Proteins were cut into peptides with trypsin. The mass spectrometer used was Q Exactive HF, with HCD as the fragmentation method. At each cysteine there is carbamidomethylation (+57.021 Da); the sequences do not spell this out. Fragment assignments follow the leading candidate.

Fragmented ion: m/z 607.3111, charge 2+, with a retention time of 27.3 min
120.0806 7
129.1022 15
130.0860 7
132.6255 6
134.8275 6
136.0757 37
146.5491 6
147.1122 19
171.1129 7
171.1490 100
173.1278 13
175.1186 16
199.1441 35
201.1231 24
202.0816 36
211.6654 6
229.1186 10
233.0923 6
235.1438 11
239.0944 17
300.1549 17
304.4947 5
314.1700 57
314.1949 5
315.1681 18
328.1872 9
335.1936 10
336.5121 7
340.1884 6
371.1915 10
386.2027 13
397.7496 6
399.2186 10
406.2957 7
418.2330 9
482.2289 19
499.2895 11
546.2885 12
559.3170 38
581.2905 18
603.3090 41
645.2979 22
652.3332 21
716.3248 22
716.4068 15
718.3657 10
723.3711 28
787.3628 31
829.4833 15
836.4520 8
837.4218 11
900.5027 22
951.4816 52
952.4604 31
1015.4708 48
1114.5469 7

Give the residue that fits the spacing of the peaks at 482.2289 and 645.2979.
The step is 163.0690; tyrosine (Y) has residue mass 163.0633 and matches it.

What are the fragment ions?
147.1122 is y1 +K, 335.1936 is y3 +TS, 482.2289 is y4 +M[+15.9949], 645.2979 is y5 +Y, 716.3248 is y6 +A, 787.3628 is y7 +A, 1015.4708 is y9 +DL, 1114.5469 is y10 +V, 199.1441 is b2 +VV, 314.1700 is b3 +D, 129.1022 is y1-H2O, 130.0860 is y1-NH3, 581.2905 is y5-CH4SO, 652.3332 is y6-CH4SO, 723.3711 is y7-CH4SO, 836.4520 is y8-CH4SO, 951.4816 is y9-CH4SO, 171.1490 is a2, 300.1549 is internal DLA, 328.1872 is internal VDL, 371.1915 is internal DLAA, 136.0757 is Imm-Y

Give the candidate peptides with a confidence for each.
VVDLAAYM[+15.9949]TSK, almost certain

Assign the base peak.
At m/z 171.1490 the ion is a2, which denotes the first 2 residues (VV), charge 1+, minus CO.